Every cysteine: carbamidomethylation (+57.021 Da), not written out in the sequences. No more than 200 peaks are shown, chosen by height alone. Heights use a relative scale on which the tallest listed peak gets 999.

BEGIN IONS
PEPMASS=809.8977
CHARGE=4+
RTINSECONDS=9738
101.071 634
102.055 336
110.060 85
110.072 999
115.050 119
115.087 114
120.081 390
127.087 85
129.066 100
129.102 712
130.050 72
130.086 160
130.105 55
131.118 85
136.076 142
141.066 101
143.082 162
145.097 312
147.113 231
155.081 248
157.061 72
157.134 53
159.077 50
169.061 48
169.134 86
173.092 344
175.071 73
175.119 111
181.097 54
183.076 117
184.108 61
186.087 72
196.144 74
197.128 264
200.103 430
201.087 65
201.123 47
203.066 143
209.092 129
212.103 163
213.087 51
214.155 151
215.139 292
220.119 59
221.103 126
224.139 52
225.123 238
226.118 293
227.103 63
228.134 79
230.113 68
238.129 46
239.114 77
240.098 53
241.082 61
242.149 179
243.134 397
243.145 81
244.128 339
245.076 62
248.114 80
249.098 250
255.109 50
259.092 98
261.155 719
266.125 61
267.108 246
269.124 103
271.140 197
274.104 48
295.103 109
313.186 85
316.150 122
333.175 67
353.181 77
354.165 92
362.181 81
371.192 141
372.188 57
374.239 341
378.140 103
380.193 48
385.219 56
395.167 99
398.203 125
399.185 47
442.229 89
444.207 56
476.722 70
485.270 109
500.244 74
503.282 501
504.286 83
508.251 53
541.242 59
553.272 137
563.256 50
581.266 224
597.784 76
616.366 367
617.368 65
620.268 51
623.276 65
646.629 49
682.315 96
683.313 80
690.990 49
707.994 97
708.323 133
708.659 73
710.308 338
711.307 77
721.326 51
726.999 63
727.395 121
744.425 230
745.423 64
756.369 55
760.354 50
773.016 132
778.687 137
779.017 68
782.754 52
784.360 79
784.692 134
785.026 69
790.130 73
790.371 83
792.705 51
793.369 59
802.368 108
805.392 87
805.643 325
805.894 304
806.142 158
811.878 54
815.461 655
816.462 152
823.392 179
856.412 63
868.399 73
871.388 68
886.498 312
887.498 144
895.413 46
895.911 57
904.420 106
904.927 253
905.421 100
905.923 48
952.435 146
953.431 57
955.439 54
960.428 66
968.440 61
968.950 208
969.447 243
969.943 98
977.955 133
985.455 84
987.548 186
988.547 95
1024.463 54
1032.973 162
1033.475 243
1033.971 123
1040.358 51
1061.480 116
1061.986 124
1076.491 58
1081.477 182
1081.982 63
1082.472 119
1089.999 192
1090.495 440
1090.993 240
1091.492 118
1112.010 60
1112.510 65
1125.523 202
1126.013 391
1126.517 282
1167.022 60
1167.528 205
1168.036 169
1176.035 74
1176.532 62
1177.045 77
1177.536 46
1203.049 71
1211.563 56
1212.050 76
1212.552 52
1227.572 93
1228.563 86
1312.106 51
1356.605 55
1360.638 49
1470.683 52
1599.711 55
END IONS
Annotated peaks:
147.113	y1
261.155	y2
374.239	y3
503.282	y4
616.366	y5
744.425	y6
815.461	y7
886.498	y8
987.548	y9
805.392	y22+++
203.066	b2
316.150	b3
444.207	b4
581.266	b5
710.308	b6
823.392	b7
952.435	b8
476.722	b8++
1081.477	b9
541.242	b9++
597.784	b10++
790.371	b13++
904.420	b15++
968.950	b16++
1032.973	b17++
1061.480	b18++
707.994	b18+++
1089.999	b19++
726.999	b19+++
1125.523	b20++
1176.035	b21++
784.360	b21+++
1211.563	b22++
129.102	y1-H2O
130.086	y1-NH3
243.145	y2-H2O
244.128	y2-NH3
485.270	y4-H2O
727.395	y6-NH3
563.256	b5-H2O
895.413	b15-H2O++
895.911	b15-NH3++
960.428	b16-NH3++
1024.463	b17-NH3++
1167.528	b21-NH3++
1203.049	b22-NH3++
175.071	a2
553.272	a5
682.315	a6
805.643	precursor-NH3++++
115.050	int(GG)
115.087	int(AA-CO)
129.066	int(GA)
143.082	int(AA)
145.097	int(AT-CO)
155.081	int(AT-H2O)
173.092	int(AT)
186.087	int(QG)
200.103	int(AQ)
212.103	int(GAT-H2O)
214.155	int(IQ-CO)
215.139	int(EL-CO)
225.123	int(EL-H2O)
228.134	int(LN)
230.113	int(GAT)
238.129	int(QH-CO)
239.114	int(HE-CO)
241.082	int(EE-H2O)
242.149	int(IQ)
243.134	int(EL)
245.076	int(DE)
249.098	int(HE-H2O)
259.092	int(EE)
266.125	int(QH)
267.108	int(HE)
271.140	int(AAQ)
313.186	int(AQI)
353.181	int(QIE-H2O)
362.181	int(HEL-H2O)
371.192	int(QIE)
372.188	int(TAAQ)
380.193	int(HEL)
385.219	int(DRL)
395.167	int(QHE)
442.229	int(AQIE)
500.244	int(DRLD)
508.251	int(IQHE)
101.071	imm Q
102.055	imm E
110.072	imm H
130.105	y1-H2O isotope
504.286	y4 isotope
617.368	y5 isotope
683.313	a6 isotope
708.323	b18+++ isotope
708.659	b18+++ 2nd isotope
711.307	b6 isotope
745.423	y6 isotope
784.692	b21+++ isotope
785.026	b21+++ 2nd isotope
805.894	precursor-NH3++++ isotope
806.142	precursor-NH3++++ 2nd isotope
816.462	y7 isotope
887.498	y8 isotope
953.431	b8 isotope
969.447	b16++ isotope
969.943	b16++ 2nd isotope
988.547	y9 isotope
1033.475	b17++ isotope
1033.971	b17++ 2nd isotope
1061.986	b18++ isotope
1082.472	b9 isotope
1090.495	b19++ isotope
1090.993	b19++ 2nd isotope
1091.492	b19++ 3rd isotope
1168.036	b21-NH3++ isotope
1176.532	b21++ isotope
Putative peptide: SDIQHELEELNDRLDEQGGATAAQIEINK 0.99
Modifications: none | Elemental formula: C134H218N40O53 | Explained intensity: 73% | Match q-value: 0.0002 | Precursor neutral mass: 3235.562 Da

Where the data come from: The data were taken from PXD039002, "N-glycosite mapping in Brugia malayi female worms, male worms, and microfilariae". Organism(s): Brugia malayi. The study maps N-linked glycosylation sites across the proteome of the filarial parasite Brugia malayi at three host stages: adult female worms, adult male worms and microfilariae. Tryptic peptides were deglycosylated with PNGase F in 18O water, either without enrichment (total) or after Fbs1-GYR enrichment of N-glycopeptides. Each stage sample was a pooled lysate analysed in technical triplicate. Sample details: material: whole worms; time: adult male; treatment: PNGase F deglycosylation in 18O water; extract: total tryptic peptides (no enrichment). Digestion: trypsin. Data acquired on Q Exactive.